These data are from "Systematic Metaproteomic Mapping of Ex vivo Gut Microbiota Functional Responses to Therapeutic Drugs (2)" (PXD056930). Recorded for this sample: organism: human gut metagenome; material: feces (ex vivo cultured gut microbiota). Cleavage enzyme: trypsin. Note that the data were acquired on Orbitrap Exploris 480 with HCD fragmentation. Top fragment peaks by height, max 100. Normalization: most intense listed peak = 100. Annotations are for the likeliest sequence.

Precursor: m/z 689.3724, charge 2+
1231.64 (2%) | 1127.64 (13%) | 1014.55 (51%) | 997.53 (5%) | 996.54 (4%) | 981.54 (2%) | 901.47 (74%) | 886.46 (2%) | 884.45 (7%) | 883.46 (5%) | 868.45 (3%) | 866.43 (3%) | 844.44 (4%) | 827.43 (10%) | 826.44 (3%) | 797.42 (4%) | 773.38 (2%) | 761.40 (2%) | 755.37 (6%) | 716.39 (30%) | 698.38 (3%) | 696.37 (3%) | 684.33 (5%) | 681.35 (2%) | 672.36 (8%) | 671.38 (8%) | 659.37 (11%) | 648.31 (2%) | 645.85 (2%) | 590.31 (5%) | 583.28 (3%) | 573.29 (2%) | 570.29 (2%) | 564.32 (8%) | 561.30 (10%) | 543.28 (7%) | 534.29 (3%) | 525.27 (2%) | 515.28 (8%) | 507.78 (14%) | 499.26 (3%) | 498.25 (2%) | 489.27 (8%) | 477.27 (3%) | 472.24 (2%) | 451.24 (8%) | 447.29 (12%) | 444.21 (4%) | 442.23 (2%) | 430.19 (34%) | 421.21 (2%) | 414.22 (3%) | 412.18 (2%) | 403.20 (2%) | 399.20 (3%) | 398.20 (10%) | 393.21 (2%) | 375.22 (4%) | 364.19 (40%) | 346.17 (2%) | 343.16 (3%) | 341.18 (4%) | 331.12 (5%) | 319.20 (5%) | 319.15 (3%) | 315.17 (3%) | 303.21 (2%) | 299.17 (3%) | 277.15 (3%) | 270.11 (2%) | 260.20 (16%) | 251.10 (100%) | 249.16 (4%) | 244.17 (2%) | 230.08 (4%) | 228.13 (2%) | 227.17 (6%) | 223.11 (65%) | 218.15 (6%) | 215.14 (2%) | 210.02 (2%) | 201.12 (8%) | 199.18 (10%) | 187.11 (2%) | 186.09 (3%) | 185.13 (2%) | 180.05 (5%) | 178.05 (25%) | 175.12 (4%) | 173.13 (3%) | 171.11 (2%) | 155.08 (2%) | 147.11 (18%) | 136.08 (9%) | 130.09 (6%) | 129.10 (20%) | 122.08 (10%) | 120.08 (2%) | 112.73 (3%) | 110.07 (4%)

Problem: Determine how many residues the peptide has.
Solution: Residues: 13.

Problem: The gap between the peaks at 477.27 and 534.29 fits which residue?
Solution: The interval measures 57.02 and matches glycine (G), residue mass 57.02.

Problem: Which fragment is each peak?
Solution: y1+ +K (147.11) | y2+ +A (218.15) | y4+ +KT (447.29) | y6+ +PD (659.37) | y7+ +G (716.39) | y8+ +Q (844.44) | y9+ +G (901.47) | y9++ (451.24) | y10+ +L (1014.55) | y10++ (507.78) | y11+ +I (1127.64) | y11++ (564.32) | y12++ +Y (645.85) | b2+ +SY (251.10) | b3+ +I (364.19) | b4+ +L (477.27) | b5+ +G (534.29) | y1-H2O+ (129.10) | y1-NH3+ (130.09) | y2-NH3+ (201.12) | y7-H2O+ (698.38) | y8-H2O+ (826.44) | y8-NH3+ (827.43) | y9-H2O+ (883.46) | y9-NH3+ (884.45) | y9-H2O++ (442.23) | y10-H2O+ (996.54) | y10-NH3+ (997.53) | b3-H2O+ (346.17) | a2+ (223.11) | internal GP (155.08) | internal LG (171.11) | internal GQ (186.09) | internal IL-CO (199.18) | internal IL (227.17) | internal YI-CO (249.16) | internal GPD (270.11) | internal YI (277.15) | internal LGQ (299.17) | internal PDK (341.18) | internal GPDK (398.20) | imm(Y) (136.08)

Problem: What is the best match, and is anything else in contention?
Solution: SYILGQGPDKTAK
Confidence: 0.99

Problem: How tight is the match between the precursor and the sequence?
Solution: Referenced to the computed m/z of 689.3723, the error is +0.2 ppm.

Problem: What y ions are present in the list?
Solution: y1, y2, y4, y6, y7, y8, y9, y10, y11 and y12.